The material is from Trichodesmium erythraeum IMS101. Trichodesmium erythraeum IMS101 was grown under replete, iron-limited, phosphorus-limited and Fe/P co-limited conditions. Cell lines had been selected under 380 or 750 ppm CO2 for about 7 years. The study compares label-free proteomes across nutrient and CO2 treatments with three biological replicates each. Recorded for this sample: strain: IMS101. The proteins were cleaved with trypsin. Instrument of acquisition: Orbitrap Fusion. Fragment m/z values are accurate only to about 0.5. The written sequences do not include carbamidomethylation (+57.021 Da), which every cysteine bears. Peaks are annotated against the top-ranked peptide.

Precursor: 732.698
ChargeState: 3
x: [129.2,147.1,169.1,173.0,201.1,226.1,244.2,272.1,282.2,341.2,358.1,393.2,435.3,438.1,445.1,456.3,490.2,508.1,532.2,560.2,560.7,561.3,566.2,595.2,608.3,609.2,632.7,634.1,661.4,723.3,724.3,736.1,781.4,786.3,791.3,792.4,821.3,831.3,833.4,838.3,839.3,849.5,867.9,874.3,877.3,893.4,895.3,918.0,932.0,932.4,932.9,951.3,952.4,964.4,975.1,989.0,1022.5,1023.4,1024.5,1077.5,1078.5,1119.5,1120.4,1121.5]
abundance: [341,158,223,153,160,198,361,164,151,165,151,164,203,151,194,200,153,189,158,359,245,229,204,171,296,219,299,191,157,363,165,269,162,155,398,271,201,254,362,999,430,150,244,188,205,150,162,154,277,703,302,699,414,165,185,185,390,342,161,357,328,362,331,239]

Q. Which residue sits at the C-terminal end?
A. Lysine [K].

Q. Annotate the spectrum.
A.
147.1,y1
244.2,y2
358.1,y3
445.1,y4
608.3,y5
723.3,y6
838.3,y7
951.3,y8
1022.5,y9
1119.5,y10
560.2,y10^2
393.2,b3
508.1,b4
791.3,b7
1077.5,b10
226.1,y2-H2O
341.2,y3-NH3
821.3,y7-NH3
893.4,y17-H2O^2
975.1,y18-H2O^2
490.2,b4-H2O
724.3,y6 isotope
839.3,y7 isotope
952.4,y8 isotope

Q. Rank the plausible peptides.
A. TKYDLGLTANPAIDDYSNPK
Match probability: 0.99

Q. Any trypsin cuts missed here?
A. 1 (after K2).

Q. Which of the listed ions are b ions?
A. b3, b4, b7 and b10.